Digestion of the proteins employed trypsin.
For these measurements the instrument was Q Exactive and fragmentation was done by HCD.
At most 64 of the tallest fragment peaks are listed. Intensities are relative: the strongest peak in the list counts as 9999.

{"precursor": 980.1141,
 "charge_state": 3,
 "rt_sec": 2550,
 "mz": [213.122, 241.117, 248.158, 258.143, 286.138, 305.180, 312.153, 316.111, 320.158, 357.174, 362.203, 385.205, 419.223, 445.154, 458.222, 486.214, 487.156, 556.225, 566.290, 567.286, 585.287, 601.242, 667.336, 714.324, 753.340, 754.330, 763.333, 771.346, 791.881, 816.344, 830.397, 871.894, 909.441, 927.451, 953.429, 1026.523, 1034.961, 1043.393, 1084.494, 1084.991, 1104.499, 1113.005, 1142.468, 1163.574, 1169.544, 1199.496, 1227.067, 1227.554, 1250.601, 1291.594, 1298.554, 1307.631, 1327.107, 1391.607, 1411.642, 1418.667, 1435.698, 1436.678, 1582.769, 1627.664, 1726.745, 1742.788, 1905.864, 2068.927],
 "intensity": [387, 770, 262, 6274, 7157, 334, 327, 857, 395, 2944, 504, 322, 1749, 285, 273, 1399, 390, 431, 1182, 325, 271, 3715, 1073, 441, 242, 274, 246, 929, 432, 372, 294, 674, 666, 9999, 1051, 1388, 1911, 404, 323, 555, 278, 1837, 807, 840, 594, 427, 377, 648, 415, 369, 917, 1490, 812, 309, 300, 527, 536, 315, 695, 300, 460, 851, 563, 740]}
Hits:
#1 (+57.02)-VEAEDLGVYYC(+57.02)FQGSHVPYTFGGGTK (80%)
#2 VE(+57.02)AEDLGVYYC(+57.02)FQGSHVPYTFGGGTK (5%)
Peak assignments under the best match:
* 248.158 = y2
* 258.143 = a2
* 286.138 = b2
* 305.180 = y3
* 316.111 = internal AED
* 320.158 = internal GVY
* 357.174 = b3
* 362.203 = y4
* 385.205 = internal DLGV
* 419.223 = y5
* 445.154 = internal EAED
* 458.222 = a4
* 486.214 = b4
* 566.290 = y6
* 601.242 = b5
* 667.336 = y7
* 714.324 = b6
* 753.340 = b7-H2O
* 771.346 = b7
* 791.881 = y15++
* 830.397 = y8
* 871.894 = y16++
* 909.441 = y9-H2O
* 927.451 = y9
* 953.429 = y17++
* 1026.523 = y10
* 1034.961 = y18++
* 1084.494 = y19++
* 1084.991 = y19++ isotope
* 1104.499 = y20-NH3++
* 1113.005 = y20++
* 1163.574 = y11
* 1169.544 = y21++
* 1227.067 = y22++
* 1250.601 = y12
* 1291.594 = y23++
* 1307.631 = y13
* 1327.107 = y24++
* 1391.607 = y25++
* 1418.667 = y14-NH3
* 1435.698 = y14
* 1582.769 = y15
* 1742.788 = y16
* 1905.864 = y17
* 2068.927 = y18